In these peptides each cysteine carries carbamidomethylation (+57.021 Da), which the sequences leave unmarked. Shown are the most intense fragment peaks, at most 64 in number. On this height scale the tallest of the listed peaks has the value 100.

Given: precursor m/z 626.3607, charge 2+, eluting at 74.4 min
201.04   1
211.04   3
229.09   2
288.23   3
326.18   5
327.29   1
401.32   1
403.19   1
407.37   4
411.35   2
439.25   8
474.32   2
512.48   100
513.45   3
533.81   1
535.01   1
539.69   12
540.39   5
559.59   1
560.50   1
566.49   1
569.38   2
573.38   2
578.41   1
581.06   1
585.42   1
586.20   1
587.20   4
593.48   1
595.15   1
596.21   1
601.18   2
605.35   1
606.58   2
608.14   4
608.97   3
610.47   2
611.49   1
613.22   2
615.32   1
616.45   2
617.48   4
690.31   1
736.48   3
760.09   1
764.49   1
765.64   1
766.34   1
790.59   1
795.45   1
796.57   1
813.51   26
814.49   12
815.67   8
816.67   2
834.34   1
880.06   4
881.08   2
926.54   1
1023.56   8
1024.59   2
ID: DLPLPEIADLR
Probability: 0.99
Competing matches: none found
Share of listed intensity explained: 66%
Cleavages seen: 5 of 10
Precursor neutral mass: 1250.707 Da
Order not shown by the fragments: D1-L2, P5-E6, I7-D9, L10-R11
Peak labels:
mz,ion
211.04,b2-H2O
288.23,y2
326.18,b3
407.37,y7^2
411.35,a4
439.25,b4
512.48,y9^2
569.38,y5-H2O
587.20,y5
617.48,p-H2O^2
813.51,y7
814.49,y7 M+1
1023.56,y9
1024.59,y9 M+1

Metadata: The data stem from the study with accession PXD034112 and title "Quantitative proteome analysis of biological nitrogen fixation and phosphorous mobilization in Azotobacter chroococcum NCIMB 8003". Sample conditions: organism: Azotobacter chroococcum; strain: NCIMB 8003; material: cells. Protease: trypsin. Instrument: Orbitrap Fusion; fragmentation: CID. Low-resolution MS/MS; allow 0.5 m/z on fragment masses.